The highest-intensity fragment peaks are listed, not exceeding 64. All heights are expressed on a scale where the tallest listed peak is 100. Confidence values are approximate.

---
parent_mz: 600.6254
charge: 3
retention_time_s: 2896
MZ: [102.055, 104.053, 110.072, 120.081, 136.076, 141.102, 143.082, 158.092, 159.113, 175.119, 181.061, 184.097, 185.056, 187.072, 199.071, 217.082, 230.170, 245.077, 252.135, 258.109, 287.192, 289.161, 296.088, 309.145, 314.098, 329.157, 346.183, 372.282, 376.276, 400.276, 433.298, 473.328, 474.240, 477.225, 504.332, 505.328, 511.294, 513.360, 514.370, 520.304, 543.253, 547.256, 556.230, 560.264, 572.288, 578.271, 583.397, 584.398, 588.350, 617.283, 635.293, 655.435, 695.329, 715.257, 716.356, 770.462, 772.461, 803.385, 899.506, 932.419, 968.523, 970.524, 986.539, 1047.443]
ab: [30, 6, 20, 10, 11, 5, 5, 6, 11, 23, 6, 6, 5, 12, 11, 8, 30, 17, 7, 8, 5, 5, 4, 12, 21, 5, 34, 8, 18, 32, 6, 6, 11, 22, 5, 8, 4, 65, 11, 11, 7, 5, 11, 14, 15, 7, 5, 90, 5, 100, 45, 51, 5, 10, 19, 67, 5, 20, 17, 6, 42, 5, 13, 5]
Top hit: [TMT6plex]-GILAADESVGT[Phospho]MGNR
Posterior probability: 0.98
Modified residues: a TMT 6/10/11-plex tag on the N-terminus and phosphorylation on T11; Formula: C68[13C]4H124N20[15N]O28PS; Precursor error: +3.1 ppm; Cleavages seen: 13 of 14; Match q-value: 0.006; Organism: Mus musculus; Order not fixed by the main ion series: G10-T11
Assignments: 175.119 is y1; 289.161 is y2; 346.183 is y3; 477.225 is y4; 715.257 is y6; 287.192 is b1; 400.276 is b2; 513.360 is b3; 584.398 is b4; 655.435 is b5; 770.462 is b6; 899.506 is b7; 986.539 is b8; 158.092 is y1-17; 329.157 is y3-17; 560.264 is y5-98; 617.283 is y6-98; 309.145 is y6-98^2; 716.356 is y7-98; 803.385 is y8-98; 932.419 is y9-98; 968.523 is b8-18; 372.282 is a2; 143.082 is AA internal; 187.072 is AD internal; 199.071 is ES-18 internal; 217.082 is ES internal; 245.077 is DE internal; 258.109 is AAD internal; 102.055 is imm. E; 104.053 is imm. M; 230.170 is tag ion

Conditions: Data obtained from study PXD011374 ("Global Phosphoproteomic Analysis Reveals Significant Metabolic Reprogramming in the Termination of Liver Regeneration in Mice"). The analysed material came from Mus musculus. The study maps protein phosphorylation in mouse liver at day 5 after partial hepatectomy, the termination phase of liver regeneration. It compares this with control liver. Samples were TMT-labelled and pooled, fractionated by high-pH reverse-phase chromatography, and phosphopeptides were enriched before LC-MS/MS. Digestion of the proteins employed trypsin. Precursors were fragmented using HCD; instrument: Q Exactive Plus.